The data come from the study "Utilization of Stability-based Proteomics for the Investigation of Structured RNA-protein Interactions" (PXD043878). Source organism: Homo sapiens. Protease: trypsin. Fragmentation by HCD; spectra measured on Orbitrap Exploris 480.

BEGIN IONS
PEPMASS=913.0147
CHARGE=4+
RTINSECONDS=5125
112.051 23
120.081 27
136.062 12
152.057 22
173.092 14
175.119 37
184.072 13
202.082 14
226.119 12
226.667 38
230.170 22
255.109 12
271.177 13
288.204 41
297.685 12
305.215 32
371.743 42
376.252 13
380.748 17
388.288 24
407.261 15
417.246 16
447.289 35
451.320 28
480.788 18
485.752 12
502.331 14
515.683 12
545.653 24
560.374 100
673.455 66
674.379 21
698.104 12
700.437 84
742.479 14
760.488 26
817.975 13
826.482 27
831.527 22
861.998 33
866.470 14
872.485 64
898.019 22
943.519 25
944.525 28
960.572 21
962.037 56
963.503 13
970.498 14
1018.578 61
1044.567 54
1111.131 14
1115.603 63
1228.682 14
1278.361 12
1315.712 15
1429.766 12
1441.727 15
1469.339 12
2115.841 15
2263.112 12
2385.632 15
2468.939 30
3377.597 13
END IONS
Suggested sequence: [+304.2071]-AAIISAEGDSK[+304.2071]AAELIANSLATAGDGLIELR
How sure: 0.99
Competing matches: none in contention
Chemical formula: C146[13C]14H272N38[15N]4O53
Monoisotopic mass: 3648.0231 Da
Precursor error: +1.8 ppm
Explained intensity: 62%
Cleavages seen: 22 of 30
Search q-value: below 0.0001
From protein: Prohibitin 1 (PHB1, P35232)
Measured neutral mass: 3648.030 Da
Peak identities: 175.119 y1, 288.204 y2, 417.246 y3, 700.437 y6, 872.485 y8, 943.519 y9, 1044.567 y10, 1115.603 y11, 1228.682 y12, 1315.712 y13, 1429.766 y14, 376.252 b1, 447.289 b2, 560.374 b3, 673.455 b4, 760.488 b5, 831.527 b6, 960.572 b7, 826.482 b11^2, 861.998 b12^2, 962.037 b14^2, 1018.578 b15^2, 271.177 y2-NH3, 742.479 b5-H2O, 817.975 b11-NH3^2, 173.092 AT internal, 184.072 NS-H2O internal, 202.082 NS internal, 305.215 intact tag, 944.525 y9 M+1